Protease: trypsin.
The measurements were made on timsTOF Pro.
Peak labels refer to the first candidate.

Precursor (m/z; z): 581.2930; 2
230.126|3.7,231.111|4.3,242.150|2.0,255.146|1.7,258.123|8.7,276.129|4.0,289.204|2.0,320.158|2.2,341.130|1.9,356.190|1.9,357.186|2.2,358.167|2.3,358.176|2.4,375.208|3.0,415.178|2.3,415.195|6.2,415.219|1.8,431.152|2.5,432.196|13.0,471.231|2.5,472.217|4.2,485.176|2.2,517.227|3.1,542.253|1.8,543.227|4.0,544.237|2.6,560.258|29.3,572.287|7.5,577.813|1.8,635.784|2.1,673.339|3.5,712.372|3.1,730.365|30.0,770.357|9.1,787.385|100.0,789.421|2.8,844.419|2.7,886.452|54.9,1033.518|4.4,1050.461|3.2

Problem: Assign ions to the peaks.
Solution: 242.150: int. IQ, 255.146: y2-NH3, 258.123: b2-H2O, 276.129: b2, 356.190: int. GGIQ, 357.186: b3-H2O, 358.176: b3-NH3, 375.208: b3, 415.178: y3-NH3, 415.195: b4-NH3, 432.196: y3, 471.231: b5-H2O, 472.217: b5-NH3, 543.227: y4-NH3, 560.258: y4, 572.287: p-H2O++, 673.339: y5, 712.372: b7-H2O, 730.365: y6, 770.357: y7-NH3, 787.385: y7, 886.452: y8, 1033.518: y9

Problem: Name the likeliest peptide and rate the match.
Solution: QFVGGIQC(+57.02)PR
Confidence: very high, 99%

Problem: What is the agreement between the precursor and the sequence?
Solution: The theoretical m/z is 581.2953, which gives an error of -4.0 ppm.